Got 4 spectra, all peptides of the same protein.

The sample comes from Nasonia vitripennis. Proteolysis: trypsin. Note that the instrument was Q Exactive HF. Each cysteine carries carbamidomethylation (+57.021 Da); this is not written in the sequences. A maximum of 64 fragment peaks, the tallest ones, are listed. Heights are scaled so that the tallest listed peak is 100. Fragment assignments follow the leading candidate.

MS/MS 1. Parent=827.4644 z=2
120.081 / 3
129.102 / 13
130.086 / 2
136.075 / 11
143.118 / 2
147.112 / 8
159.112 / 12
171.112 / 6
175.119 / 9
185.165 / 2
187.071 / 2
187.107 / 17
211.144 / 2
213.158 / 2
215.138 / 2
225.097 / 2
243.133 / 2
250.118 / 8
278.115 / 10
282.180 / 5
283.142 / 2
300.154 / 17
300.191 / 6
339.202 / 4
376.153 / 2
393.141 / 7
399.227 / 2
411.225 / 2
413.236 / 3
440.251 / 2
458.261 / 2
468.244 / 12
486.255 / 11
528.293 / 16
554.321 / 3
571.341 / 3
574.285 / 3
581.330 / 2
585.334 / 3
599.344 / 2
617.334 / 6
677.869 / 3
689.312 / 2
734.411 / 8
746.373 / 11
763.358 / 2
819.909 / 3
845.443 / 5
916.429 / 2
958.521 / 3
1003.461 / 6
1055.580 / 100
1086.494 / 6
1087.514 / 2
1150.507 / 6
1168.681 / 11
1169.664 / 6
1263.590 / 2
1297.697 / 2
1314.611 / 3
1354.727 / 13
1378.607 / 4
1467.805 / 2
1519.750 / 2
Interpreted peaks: 175.12 = y(1) +R, 617.33 = y(5), 746.37 = y(6) +E, 845.44 = y(7) +V, 958.52 = y(8) +L, 1055.58 = y(9) +P, 528.29 = y(9)++, 1168.68 = y(10) +L, 1297.70 = y(11) +E, 1354.73 = y(12) +G, 677.87 = y(12)++, 1467.81 = y(13) +L, 734.41 = y(13)++, 187.11 = b(2) +SV, 300.19 = b(3) +L, 486.26 = b(5) +GE, 599.34 = b(6) +L, 282.18 = b(3)-H2O, 339.20 = b(4)-H2O, 468.24 = b(5)-H2O, 581.33 = b(6)-H2O, 159.11 = a(2), 458.26 = a(5), 571.34 = a(6), 143.12 = internal LG-CO, 171.11 = internal LG, 185.17 = internal VL-CO, 187.07 = internal GE, 211.14 = internal LP, 213.16 = internal VL, 215.14 = internal EL-CO, 243.13 = internal EL, 300.15 = internal LGE, 413.24 = internal LGEL
Leading candidate: SVLGELPLVEAENKR
Confidence in the match: very strong, 99%
Probably co-isolated: NYDIM[Oxidation]SNIDYYTK/2 at m/z 828.37, with 147.11 = y(1), 278.12 = b(2), 393.14 = b(3), 411.23 = y(3), 574.29 = y(4), 689.31 = y(5), 1150.51 = y(9), 1263.59 = y(10), 1378.61 = y(11)

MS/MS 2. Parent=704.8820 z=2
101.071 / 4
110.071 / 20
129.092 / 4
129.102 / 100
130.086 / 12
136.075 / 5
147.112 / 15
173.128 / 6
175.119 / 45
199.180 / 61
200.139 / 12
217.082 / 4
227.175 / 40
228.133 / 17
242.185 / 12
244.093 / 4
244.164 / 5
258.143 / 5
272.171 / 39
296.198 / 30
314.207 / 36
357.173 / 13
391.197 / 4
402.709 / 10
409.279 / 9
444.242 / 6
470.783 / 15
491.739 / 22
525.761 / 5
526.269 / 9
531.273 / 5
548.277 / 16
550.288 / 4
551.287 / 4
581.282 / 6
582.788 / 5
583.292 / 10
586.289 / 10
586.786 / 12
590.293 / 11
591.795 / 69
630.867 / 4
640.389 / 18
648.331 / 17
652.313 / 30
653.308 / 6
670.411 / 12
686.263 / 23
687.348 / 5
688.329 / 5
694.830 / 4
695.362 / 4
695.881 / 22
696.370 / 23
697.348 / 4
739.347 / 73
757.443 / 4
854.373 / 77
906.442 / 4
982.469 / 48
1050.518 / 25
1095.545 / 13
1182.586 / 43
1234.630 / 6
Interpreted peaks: 175.12 = y(1) +R, 652.31 = y(5), 739.35 = y(6) +S, 854.37 = y(7) +D, 982.47 = y(8) +K, 491.74 = y(8)++, 1095.55 = y(9) +L, 548.28 = y(9)++, 1182.59 = y(10) +S, 591.80 = y(10)++, 648.33 = y(11)++ +I, 227.18 = b(2) +LI, 314.21 = b(3) +S, 670.41 = b(6) +LKD, 757.44 = b(7) +S, 1234.63 = b(11), 582.79 = y(10)-H2O++, 296.20 = b(3)-H2O, 409.28 = b(4)-H2O, 199.18 = a(2), 695.88 = p-H2O++, 696.37 = p-NH3++, 242.19 = internal LK, 444.24 = internal SLKD, 110.07 = immonium H
Leading candidate: LISLKDSPNHER
Confidence in the match: very strong, 99%

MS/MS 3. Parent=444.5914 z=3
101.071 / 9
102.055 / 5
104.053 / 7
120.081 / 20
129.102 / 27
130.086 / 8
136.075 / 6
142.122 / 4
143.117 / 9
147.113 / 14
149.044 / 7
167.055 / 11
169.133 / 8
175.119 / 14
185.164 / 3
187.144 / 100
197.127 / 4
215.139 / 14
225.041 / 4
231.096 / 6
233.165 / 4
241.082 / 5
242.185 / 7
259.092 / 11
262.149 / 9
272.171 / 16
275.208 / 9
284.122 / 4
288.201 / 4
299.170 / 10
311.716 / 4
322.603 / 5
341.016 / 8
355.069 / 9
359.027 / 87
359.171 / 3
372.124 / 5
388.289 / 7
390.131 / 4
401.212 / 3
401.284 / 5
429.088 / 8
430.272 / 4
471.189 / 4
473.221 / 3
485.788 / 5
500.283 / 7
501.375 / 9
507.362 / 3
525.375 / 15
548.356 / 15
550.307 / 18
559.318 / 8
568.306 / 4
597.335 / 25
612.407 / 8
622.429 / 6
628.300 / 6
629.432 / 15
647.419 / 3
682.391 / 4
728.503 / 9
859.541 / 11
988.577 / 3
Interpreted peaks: 147.11 = y(1) +K, 275.21 = y(2) +K, 388.29 = y(3) +L, 501.38 = y(4) +L, 629.43 = y(5) +Q, 728.50 = y(6) +V, 859.54 = y(7) +M, 430.27 = y(7)++, 988.58 = y(8) +E, 559.32 = y(9)++ +E, 215.14 = b(2) +TI, 473.22 = b(4) +EE, 129.10 = y(1)-H2O, 130.09 = y(1)-NH3, 612.41 = y(5)-NH3, 485.79 = y(8)-H2O++, 550.31 = y(9)-H2O++, 197.13 = b(2)-H2O, 187.14 = a(2), 359.17 = internal MVQ, 372.12 = internal EEM-H2O, 390.13 = internal EEM, 101.07 = immonium Q, 102.06 = immonium E, 104.05 = immonium M
Leading candidate: TIEEMVQLLKK
Confidence in the match: very strong, 99%
Probably co-isolated: GKVPADIVFIIR/3 at m/z 443.27, with 175.12 = y(1), 288.20 = y(2), 401.28 = y(3), 548.36 = y(4), 568.31 = b(6), 647.42 = y(5)

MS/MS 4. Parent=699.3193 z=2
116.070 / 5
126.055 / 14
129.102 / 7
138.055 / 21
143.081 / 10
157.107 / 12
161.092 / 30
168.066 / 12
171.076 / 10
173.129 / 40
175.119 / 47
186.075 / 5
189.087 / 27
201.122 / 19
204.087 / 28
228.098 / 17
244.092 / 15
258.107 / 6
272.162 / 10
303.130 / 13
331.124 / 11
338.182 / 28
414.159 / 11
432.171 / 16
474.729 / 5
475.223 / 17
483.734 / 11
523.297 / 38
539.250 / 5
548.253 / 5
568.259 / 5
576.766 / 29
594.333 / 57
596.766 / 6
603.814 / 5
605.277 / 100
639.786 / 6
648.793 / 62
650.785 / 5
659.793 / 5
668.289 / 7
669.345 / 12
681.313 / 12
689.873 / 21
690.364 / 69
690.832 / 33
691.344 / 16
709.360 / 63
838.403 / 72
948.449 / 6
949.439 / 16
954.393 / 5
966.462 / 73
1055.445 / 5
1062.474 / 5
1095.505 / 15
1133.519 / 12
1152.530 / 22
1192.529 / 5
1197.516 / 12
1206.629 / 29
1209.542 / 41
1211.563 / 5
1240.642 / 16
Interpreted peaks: 175.12 = y(1) +R, 338.18 = y(2) +Y, 523.30 = y(4) +GK, 594.33 = y(5) +A, 709.36 = y(6) +D, 838.40 = y(7) +E, 966.46 = y(8) +Q, 483.73 = y(8)++, 1095.51 = y(9) +E, 548.25 = y(9)++, 1152.53 = y(10) +G, 576.77 = y(10)++, 1209.54 = y(11) +G, 605.28 = y(11)++, 648.79 = y(12)++ +S, 189.09 = b(2) +TS, 303.13 = b(4) +GG, 432.17 = b(5) +E, 157.11 = y(1)-H2O, 691.34 = y(6)-H2O, 948.45 = y(8)-H2O, 949.44 = y(8)-NH3, 474.73 = y(8)-H2O++, 475.22 = y(8)-NH3++, 539.25 = y(9)-H2O++, 1192.53 = y(11)-NH3, 596.77 = y(11)-NH3++, 639.79 = y(12)-H2O++, 171.08 = b(2)-H2O, 228.10 = b(3)-H2O, 414.16 = b(5)-H2O, 161.09 = a(2), 244.09 = internal GGE, 258.11 = internal EQ, 331.12 = internal SGGE
Leading candidate: TSGGEQEDAGKYR
Confidence in the match: very strong, 99%

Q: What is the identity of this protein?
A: Coatomer subunit beta (100114081, A0A7M7GBU4).

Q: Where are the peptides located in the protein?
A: LISLKDSPNHER (306-317), TIEEMVQLLKK (353-363), TSGGEQEDAGKYR (368-380), SVLGELPLVEAENKR (481-495).

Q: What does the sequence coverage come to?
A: The peptides include 51 of the 959 residues of the protein (5%).